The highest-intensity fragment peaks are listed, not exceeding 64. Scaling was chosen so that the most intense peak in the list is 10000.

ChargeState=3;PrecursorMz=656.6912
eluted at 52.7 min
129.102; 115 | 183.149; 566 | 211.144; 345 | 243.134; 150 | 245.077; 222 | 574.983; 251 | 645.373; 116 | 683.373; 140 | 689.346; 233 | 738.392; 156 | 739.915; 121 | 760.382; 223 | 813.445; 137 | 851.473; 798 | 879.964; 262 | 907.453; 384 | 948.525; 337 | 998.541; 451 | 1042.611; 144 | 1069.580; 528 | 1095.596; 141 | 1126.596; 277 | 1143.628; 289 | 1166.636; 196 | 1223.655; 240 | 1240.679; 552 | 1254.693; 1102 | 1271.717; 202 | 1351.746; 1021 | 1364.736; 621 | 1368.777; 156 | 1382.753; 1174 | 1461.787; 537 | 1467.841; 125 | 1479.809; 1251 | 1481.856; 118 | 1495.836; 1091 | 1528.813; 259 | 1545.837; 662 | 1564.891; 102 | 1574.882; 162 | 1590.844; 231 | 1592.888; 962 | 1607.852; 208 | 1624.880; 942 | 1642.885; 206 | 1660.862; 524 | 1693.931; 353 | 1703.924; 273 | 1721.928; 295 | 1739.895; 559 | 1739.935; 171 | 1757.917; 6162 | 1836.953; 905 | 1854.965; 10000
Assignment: IPPDQQRLIFAGKQLED (prob. 99%)
Modified residues: none | Precursor error: +2.1 ppm | Intensity explained: 61% | Bond coverage: 9 of 16 | Order not fixed by the main ion series: Q5-L8, G12-Q14, L15-D17
Fragment annotation: a2 (183.149), b2 (211.144), internal LE (243.134), y2-H2O (245.077), y6 (689.346), internal PDQQRL (738.392), y7 (760.382), y8 (907.453), b8 (948.525), y11-H2O (1271.717), y13-NH3 (1528.813), y13 (1545.837), a14 (1564.891), b14-H2O (1574.882), b14 (1592.888), y14 (1660.862), y15-H2O (1739.895), y15 (1757.917), y16-H2O (1836.953), y16 (1854.965)

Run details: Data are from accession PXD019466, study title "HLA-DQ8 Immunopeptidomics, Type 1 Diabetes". Sampled organism(s): Homo sapiens. Experimental condition: material: B lymphoblastoid cells (EBV-transformed), HLA-DQ8 immunopurified peptides; extract: anti-HLA-DQ immunoaffinity, acid elution. The peptides were measured without protease digestion. The spectra were recorded on Orbitrap Fusion.